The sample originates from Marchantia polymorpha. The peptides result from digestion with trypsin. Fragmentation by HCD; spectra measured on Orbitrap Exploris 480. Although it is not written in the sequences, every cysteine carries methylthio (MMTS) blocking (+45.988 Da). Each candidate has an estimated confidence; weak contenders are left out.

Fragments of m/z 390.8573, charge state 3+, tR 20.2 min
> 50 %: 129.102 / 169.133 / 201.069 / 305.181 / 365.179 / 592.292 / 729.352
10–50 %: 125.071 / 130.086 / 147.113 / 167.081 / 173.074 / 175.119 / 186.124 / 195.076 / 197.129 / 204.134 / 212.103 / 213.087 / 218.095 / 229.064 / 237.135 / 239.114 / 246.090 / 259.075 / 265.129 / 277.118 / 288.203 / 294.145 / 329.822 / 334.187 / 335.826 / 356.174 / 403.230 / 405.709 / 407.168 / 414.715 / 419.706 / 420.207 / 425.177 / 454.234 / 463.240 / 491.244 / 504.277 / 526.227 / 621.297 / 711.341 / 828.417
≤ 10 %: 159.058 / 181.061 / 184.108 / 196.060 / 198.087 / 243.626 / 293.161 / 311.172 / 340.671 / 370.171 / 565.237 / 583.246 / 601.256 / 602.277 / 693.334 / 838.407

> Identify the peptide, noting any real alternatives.
* MNPVHTADTGK, secure

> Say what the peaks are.
  129.102 y1-H2O
  130.086 y1-NH3
  147.113 y1
  169.133 internal PV-CO
  184.108 internal NP-CO
  186.124 y2-H2O
  197.129 internal PV
  204.134 y2
  212.103 internal NP
  218.095 a2
  229.064 b2-NH3
  237.135 internal VH
  239.114 internal HT
  246.090 b2
  305.181 y3
  311.172 internal NPV
  334.187 internal PVH
  356.174 y7-H2O++
  365.179 y7++
  405.709 y8-H2O++
  414.715 y8++
  420.207 y4
  425.177 internal HTAD
  454.234 y9-H2O++
  463.240 y9++
  491.244 y5
  592.292 y6
  621.297 internal PVHTAD
  711.341 y7-H2O
  729.352 y7
  828.417 y8

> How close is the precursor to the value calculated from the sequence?
By calculation the m/z is 390.8572, which means an error of +0.1 ppm.